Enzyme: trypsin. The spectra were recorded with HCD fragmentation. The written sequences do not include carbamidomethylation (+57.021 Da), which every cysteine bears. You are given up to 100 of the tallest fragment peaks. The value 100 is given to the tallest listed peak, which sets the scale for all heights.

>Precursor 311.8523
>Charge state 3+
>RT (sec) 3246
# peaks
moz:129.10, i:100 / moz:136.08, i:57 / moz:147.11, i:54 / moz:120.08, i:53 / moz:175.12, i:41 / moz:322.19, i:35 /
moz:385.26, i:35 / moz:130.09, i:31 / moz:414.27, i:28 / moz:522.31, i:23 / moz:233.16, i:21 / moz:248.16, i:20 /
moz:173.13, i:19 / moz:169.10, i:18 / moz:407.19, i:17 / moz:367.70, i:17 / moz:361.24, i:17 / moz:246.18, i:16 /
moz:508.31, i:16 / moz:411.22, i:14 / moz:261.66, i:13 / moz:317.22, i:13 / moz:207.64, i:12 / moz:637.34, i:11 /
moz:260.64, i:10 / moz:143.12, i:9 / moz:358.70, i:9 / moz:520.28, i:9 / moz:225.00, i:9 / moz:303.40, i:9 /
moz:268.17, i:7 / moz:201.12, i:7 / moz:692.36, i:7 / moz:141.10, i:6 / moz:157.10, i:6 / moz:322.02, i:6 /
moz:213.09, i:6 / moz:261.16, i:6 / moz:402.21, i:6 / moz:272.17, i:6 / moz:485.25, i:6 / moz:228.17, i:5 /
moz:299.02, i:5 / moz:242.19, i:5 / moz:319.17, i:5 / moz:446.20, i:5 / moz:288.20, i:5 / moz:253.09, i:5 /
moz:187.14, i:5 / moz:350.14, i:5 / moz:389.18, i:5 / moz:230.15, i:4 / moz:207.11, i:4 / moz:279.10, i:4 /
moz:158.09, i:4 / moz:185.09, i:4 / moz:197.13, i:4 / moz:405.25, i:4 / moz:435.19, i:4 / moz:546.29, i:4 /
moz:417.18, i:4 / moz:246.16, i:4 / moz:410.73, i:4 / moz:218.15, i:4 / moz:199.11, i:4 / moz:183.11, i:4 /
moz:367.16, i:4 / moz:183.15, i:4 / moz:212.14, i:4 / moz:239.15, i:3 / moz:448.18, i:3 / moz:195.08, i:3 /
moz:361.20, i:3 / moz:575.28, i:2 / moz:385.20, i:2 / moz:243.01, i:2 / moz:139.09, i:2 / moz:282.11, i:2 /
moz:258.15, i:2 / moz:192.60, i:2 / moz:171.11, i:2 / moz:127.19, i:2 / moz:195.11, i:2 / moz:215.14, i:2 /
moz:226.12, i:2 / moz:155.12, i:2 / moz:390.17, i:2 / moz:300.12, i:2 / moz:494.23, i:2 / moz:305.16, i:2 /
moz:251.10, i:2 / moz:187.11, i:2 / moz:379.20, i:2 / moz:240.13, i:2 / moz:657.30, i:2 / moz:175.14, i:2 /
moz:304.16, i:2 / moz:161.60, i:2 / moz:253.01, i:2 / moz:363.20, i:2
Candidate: IKYDPAVK (prob. 99%)
Elemental formula: C44H72N10O12; Calculated monoisotopic mass: 932.5331 Da; Error: +2.1 ppm; Backbone bonds with an ion: 7 of 7; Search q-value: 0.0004; Precursor neutral mass: 932.535 Da; Residues whose order the peaks leave open: none
Marked peaks: 147.11: y1 | 246.18: y2 | 317.22: y3 | 414.27: y4 | 207.64: y4^2 | 692.36: y6 | 410.73: y7^2 | 242.19: b2 | 405.25: b3 | 520.28: b4 | 260.64: b4^2 | 129.10: y1-H2O | 130.09: y1-NH3 | 228.17: y2-H2O | 402.21: y7-NH3^2 | 268.17: int PAV | 407.19: int KYD | 136.08: imm Y